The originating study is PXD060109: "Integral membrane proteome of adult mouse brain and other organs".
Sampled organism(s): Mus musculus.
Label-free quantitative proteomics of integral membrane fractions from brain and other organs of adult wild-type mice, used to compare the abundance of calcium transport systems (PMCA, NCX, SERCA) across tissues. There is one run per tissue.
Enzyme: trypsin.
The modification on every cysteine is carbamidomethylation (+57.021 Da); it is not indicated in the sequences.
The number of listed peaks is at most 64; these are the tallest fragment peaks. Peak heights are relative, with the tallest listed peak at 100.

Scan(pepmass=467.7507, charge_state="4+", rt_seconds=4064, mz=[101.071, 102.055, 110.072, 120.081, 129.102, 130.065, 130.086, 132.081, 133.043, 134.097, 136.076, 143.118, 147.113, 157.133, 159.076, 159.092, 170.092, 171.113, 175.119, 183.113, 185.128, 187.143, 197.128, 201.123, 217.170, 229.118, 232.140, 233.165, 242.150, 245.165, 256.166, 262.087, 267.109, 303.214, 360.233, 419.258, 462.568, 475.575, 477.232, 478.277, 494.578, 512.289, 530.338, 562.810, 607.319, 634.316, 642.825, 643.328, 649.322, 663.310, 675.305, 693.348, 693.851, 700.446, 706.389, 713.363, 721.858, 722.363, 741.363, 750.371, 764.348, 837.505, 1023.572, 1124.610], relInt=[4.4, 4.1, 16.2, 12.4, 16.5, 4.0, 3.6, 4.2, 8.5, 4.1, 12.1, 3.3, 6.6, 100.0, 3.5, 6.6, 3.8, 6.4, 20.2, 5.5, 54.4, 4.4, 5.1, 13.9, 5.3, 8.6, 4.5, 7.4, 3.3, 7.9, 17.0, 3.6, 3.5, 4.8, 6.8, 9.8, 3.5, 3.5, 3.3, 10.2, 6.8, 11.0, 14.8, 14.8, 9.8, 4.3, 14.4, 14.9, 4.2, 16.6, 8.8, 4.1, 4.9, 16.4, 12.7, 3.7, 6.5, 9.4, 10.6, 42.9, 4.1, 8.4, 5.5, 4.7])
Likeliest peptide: ALALGGTCTGEHGIGLGKR
Conf.: 0.99
Calculated mass: 1866.9734 Da
Error: +0.1 ppm
Cleavages seen: 14 of 18
Protein match: Probable D-lactate dehydrogenase, mitochondrial (Ldhd, Q7TNG8)
Protein positions: 432-450
Taxon: Mus musculus
Order not fixed by the main ion series: A1-L2, G10-E11, G13-I14, G15-L16
Peak assignments: 102.055: immonium E, 110.072: immonium H, 133.043: immonium C(cam), 143.118: int(LG-28), 157.133: a2, 159.076: int(GT), 171.113: int(LG), 175.119: y1, 185.128: b2, 242.150: int(ALG), 256.166: b3, 262.087: int(TC), 267.109: int(EH), 303.214: y2, 360.233: y3, 419.258: y8(2+), 462.568: y13(3+), 512.289: y10(2+), 530.338: y5, 562.810: y11(2+), 634.316: y12-17(2+), 642.825: y12(2+), 643.328: y12(2+)+i, 693.348: y13(2+), 693.851: y13(2+)+i, 700.446: y7, 721.858: y14(2+), 722.363: y14(2+)+i, 741.363: y15-18(2+), 750.371: y15(2+), 837.505: y8, 1023.572: y10, 1124.610: y11